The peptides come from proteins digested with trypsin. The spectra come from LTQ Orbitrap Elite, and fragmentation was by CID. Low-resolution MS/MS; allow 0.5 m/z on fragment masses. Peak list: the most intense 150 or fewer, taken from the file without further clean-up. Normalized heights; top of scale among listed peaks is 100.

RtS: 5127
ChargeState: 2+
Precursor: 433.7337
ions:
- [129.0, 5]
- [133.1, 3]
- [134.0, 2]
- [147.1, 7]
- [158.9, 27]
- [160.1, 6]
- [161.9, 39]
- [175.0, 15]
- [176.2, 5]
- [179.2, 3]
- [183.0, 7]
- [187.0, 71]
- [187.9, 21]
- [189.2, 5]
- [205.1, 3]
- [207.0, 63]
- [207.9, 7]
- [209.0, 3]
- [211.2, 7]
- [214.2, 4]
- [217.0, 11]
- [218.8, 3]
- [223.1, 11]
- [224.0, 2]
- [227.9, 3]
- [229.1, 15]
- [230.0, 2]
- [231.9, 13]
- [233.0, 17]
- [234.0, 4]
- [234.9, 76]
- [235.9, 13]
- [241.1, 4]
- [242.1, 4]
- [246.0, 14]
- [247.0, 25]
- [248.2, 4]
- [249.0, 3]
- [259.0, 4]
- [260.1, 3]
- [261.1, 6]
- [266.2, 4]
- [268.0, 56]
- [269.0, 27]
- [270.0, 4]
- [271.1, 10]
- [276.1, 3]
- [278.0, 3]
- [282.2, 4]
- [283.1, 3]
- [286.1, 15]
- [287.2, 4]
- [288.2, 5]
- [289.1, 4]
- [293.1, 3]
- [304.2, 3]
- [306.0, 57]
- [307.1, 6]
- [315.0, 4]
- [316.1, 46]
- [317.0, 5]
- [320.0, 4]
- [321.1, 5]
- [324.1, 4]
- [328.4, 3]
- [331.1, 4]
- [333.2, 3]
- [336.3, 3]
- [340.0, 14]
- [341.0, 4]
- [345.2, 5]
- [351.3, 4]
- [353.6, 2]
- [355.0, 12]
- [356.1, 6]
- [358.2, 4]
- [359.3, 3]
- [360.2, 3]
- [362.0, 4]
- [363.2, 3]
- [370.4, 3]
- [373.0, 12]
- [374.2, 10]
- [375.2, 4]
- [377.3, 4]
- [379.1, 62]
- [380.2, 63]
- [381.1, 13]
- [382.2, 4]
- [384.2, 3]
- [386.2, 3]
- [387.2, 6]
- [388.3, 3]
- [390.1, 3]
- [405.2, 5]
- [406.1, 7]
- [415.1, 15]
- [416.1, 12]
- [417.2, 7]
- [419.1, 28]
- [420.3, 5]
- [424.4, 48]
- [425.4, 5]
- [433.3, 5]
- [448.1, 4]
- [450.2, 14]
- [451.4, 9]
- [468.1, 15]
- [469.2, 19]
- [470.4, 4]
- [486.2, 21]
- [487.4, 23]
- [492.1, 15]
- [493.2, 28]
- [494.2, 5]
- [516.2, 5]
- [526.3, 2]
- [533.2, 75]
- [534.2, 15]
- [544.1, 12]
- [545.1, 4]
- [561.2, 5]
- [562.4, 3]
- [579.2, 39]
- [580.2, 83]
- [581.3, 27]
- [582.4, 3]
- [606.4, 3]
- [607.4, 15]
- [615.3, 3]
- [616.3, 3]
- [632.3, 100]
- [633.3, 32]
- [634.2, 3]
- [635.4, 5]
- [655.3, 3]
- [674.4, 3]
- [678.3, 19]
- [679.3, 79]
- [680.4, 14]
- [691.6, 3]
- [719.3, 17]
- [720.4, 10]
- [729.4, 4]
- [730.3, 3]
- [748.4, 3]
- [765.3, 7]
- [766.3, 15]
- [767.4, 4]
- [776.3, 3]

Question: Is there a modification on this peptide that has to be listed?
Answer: None to report.

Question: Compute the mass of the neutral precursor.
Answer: 865.453 Da, i.e. (m/z − 1.00728) × 2.

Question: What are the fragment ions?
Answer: 175.0: y1 | 306.0: y2 | 419.1: y3 | 533.2: y4 | 632.3: y5 | 719.3: y6 | 234.9: b2 | 448.1: b4 | 561.2: b5 | 217.0: b2-H2O | 316.1: b3-H2O | 207.0: a2 | 424.4: p-H2O 2+ | 420.3: y3 iso1 | 534.2: y4 iso1 | 633.3: y5 iso1 | 720.4: y6 iso1

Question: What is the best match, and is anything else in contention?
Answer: {"FSVNIMR": "near certain"}

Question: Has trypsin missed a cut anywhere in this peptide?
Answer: Zero.

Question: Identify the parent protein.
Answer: UPF0313 protein YgiQ (ygiQ, Q8XBS7), residues 378 to 384.